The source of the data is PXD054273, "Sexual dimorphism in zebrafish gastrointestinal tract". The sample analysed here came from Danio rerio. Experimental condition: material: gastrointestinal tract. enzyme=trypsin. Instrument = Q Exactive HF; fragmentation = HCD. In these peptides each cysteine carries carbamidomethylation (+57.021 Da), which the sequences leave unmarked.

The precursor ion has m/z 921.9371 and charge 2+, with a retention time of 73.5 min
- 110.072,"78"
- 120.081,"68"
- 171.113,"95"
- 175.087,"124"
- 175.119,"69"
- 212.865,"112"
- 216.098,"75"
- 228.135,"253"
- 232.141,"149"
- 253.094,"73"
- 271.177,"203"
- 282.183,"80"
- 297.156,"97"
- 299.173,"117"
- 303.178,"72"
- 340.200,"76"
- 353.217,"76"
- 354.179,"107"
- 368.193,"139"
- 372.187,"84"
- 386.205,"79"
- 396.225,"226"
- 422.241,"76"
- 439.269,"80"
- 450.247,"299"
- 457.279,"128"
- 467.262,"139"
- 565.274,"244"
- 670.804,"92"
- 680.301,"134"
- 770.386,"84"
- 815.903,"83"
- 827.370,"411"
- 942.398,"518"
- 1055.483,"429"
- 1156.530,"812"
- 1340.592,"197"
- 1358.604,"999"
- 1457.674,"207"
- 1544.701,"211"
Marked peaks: 120.08: immonium F, 171.11: b2, 175.12: y1, 216.10: internal GAS, 228.14: b3, 232.14: y2, 271.18: a4, 299.17: b4, 303.18: y3, 368.19: b5-H2O, 386.21: b5, 450.25: y4, 467.26: b6-H2O, 565.27: y5, 670.80: y11-H2O++, 680.30: y6, 770.39: b8-H2O, 827.37: y7, 942.40: y8, 1055.48: y9, 1156.53: y10, 1340.59: y11-H2O, 1358.60: y11, 1457.67: y12, 1544.70: y13
Best hit: LGGASVW(ox)TLDFDDFAGR (confidence 90%)
Formula: C83H119N21O27 | Cleavages seen: 15 of 16 | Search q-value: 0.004 | Taxon: Danio rerio | Observed mass: 1841.860 Da | Order not fixed by the main ion series: L1-G2